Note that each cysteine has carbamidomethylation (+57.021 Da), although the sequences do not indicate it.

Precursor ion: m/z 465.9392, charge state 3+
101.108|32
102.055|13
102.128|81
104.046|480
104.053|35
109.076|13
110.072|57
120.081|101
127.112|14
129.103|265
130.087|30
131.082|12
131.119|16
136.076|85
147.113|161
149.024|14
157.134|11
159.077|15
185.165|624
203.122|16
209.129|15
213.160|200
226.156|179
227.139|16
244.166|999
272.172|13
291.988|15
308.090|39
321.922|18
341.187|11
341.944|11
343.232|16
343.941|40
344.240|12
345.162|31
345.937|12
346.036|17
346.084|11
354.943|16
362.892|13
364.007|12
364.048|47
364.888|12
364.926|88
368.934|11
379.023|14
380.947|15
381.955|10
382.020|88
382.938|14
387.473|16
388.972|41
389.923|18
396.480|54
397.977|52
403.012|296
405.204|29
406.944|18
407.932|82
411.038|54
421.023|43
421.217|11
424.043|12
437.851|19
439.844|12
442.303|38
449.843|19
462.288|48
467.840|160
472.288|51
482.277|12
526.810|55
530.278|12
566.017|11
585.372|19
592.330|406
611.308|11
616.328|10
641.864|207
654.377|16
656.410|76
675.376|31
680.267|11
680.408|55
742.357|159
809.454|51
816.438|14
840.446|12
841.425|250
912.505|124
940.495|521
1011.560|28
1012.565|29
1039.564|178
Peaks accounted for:
m/z 101.108: imm. K
m/z 102.055: imm. E
m/z 104.053: imm. M
m/z 129.103: y1-H2O
m/z 130.087: y1-NH3
m/z 147.113: y1
m/z 185.165: a2
m/z 213.160: b2
m/z 226.156: y2-H2O
m/z 227.139: y2-NH3
m/z 244.166: y2
m/z 343.232: y3
m/z 442.303: y4
m/z 462.288: y8 2+
m/z 526.810: y9 2+
m/z 530.278: int MELR
m/z 592.330: y10 2+
m/z 641.864: y11 2+
m/z 654.377: y6
Rank 1: IVMELRPDVVPK
Probability correct: 99%
Mods: none | Molecular formula: C63H110N16O17S | Calculated mass: 1394.7956 Da | Bonds covered: 9 of 11 | Neutral mass: 1394.796 Da | Order not fixed by the main ion series: L5-R6, P7-D8

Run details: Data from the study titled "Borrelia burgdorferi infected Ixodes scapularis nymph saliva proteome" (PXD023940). Recorded for this sample: organism: Ixodes scapularis; material: saliva. Digestion protease: trypsin. Acquisition was done on Q Exactive.